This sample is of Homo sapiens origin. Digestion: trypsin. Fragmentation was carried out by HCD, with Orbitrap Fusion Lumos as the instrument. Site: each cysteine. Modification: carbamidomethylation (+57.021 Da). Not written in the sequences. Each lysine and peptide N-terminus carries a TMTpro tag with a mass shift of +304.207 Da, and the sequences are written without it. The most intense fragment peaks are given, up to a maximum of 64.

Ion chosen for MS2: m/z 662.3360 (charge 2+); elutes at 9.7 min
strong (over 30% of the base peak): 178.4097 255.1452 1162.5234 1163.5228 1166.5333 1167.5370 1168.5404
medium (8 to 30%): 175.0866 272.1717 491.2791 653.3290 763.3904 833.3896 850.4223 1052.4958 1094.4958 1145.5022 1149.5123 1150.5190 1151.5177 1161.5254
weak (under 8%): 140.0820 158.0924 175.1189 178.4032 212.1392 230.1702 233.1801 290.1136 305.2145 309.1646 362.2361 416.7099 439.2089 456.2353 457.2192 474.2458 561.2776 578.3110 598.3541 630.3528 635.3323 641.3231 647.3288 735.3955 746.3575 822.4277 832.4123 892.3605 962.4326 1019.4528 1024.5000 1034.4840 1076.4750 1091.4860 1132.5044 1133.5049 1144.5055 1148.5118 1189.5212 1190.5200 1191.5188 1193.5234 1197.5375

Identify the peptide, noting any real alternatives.
GESGQSW[Oxidation]PR
Confidence in the match: fairly confident

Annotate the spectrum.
[(255.1452, "y2-NH3"), (833.3896, "y7"), (850.4223, "b6"), (272.1717, "y2"), (763.3904, "b5"), (1052.4958, "b7"), (653.3290, "prec-H2O^2"), (491.2791, "b2"), (832.4123, "b6-H2O"), (474.2458, "y3"), (635.3323, "b4"), (175.1189, "y1"), (578.3110, "b3"), (1034.4840, "b7-H2O"), (746.3575, "y6"), (561.2776, "y4"), (822.4277, "a6"), (735.3955, "a5"), (305.2145, "cleaved tag"), (962.4326, "y8"), (362.2361, "b1"), (1024.5000, "a7"), (158.0924, "y1-NH3"), (457.2192, "y3-NH3"), (456.2353, "y3-H2O")]

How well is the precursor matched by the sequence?
Theory gives m/z 662.3343; the error is then +2.6 ppm.

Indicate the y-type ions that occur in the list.
y1, y2, y3, y4, y6, y7 and y8.

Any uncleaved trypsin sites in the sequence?
No, none.

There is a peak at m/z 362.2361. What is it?
The peak at m/z 362.2361 is the ion b1, which here means the first residue (G), charge 1+.